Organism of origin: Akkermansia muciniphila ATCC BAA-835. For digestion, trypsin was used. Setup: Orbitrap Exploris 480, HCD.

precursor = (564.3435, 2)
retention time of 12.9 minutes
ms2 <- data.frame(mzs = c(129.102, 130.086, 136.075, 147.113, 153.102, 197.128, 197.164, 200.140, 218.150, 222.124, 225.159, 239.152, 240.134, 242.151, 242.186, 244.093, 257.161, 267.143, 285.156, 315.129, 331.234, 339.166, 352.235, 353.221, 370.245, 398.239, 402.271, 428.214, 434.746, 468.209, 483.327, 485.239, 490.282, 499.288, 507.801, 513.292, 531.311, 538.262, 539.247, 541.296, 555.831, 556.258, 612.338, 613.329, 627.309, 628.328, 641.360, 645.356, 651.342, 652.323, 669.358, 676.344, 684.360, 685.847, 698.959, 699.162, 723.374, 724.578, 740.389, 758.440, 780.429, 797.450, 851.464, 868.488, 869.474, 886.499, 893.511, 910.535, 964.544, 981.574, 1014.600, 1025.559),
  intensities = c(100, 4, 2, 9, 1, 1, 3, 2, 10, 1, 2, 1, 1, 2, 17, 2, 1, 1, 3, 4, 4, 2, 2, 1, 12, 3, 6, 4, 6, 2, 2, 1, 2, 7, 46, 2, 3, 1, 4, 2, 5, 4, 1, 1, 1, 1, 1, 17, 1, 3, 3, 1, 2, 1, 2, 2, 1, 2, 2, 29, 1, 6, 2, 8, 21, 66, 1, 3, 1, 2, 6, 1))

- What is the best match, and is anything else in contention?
  IKQINEALAK
Match confidence: secure, 99%
Runners-up: none found

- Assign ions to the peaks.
  y1-H2O 129.102, y8 886.499, y9 2+ 507.801, y7 758.440, y8-NH3 869.474, b2 242.186, y6 645.356, b3 370.245, y2 218.150, y1 147.113, y8-H2O 868.488, y9-NH3 2+ 499.288, y4 402.271, y9 1014.600, b7 797.450, y8-H2O 2+ 434.746, prec-NH3 2+ 555.831, y3 331.234, int(NEA) 315.129, y1-NH3 130.086, int(INEA) 428.214, y5 531.311, b8 910.535, b2-NH3 225.159, b9 981.574, b3-H2O 352.235, y2-H2O 200.140, int(NE) 244.093, int(QI) 242.151, b4 483.327, int(QINE) 485.239, b7-NH3 780.429, b8-NH3 893.511, b9-NH3 964.544, int(KQ) 257.161, y6-NH3 628.328, b3-NH3 353.221

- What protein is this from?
  GGGtGRT protein (Amuc_1903, B2UNK1), residues 11 to 20.

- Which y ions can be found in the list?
  y1, y2, y3, y4, y5, y6, y7, y8 and y9.

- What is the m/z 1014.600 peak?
  m/z: 1014.600 | Ion: y9 | Description: the last 9 residues (KQINEALAK), charge 1+